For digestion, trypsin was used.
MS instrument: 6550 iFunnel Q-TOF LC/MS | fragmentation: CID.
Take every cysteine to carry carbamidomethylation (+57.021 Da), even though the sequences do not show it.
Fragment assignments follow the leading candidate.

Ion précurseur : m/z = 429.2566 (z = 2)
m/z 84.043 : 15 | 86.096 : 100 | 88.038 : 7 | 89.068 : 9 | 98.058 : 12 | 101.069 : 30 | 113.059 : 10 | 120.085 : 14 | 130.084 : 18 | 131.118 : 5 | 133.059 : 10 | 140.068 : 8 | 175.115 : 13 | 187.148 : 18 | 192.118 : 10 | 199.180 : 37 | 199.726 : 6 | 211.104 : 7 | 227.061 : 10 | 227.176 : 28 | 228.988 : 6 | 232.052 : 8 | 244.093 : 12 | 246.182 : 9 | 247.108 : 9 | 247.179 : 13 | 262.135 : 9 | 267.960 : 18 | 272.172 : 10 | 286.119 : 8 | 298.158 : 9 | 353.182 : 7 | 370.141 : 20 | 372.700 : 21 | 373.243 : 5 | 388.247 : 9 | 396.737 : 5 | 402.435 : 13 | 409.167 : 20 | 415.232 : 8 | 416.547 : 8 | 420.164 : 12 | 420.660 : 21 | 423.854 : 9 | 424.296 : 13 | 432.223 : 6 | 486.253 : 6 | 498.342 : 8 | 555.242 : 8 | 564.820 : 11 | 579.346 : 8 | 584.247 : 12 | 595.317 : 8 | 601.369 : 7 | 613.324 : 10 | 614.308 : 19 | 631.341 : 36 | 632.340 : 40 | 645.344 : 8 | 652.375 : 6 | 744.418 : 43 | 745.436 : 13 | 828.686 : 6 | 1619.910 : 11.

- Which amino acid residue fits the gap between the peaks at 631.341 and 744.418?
  The observed gap, 113.077, agrees with the residue mass of leucine or isoleucine (L/I), 113.084.

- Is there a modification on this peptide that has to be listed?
  No, none.

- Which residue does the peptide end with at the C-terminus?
  Lysine, written K.

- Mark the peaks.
  - y2, 262.135
- y5, 631.341
- y6, 744.418
- b2, 227.176
- y1-NH3, 130.084
- y4-NH3, 486.253
- y5-H2O, 613.324
- y5-NH3, 614.308
- b5-NH3, 579.346
- a2, 199.180
- Q-NH3 immonium, 84.043
- L/I immonium, 86.096
- Q immonium, 101.069

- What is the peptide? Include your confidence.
  ILQQLDK (0.90)

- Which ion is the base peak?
  m/z 86.096 is assigned as L/I immonium, that is, the immonium ion of leucine or isoleucine.

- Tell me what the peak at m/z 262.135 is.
  Assignment for m/z 262.135: y2, i.e. the last 2 residues (DK), charge 1+.

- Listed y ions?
  y2, y5 and y6.